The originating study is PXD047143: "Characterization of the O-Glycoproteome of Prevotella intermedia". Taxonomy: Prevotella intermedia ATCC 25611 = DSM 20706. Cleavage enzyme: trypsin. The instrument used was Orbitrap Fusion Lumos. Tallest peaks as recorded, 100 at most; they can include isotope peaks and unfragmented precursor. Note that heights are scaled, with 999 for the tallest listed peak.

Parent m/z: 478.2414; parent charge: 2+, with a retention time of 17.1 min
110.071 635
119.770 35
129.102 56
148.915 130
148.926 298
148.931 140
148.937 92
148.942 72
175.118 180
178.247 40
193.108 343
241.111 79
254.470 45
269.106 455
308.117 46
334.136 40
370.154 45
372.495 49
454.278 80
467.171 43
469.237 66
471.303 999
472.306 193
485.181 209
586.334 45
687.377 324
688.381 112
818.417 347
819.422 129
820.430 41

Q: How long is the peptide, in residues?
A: 8 amino acid residues.

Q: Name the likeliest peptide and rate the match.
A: HMTDPAKR, high, 99%

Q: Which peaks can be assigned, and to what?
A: 175.118 y1, 471.303 y4, 586.334 y5, 687.377 y6, 818.417 y7, 269.106 b2, 370.154 b3, 485.181 b4, 454.278 y4-NH3, 467.171 b4-H2O, 241.111 a2, 469.237 precursor-H2O^2, 110.071 Imm-H, 472.306 y4 13C, 688.381 y6 13C, 819.422 y7 13C, 820.430 y7 13C2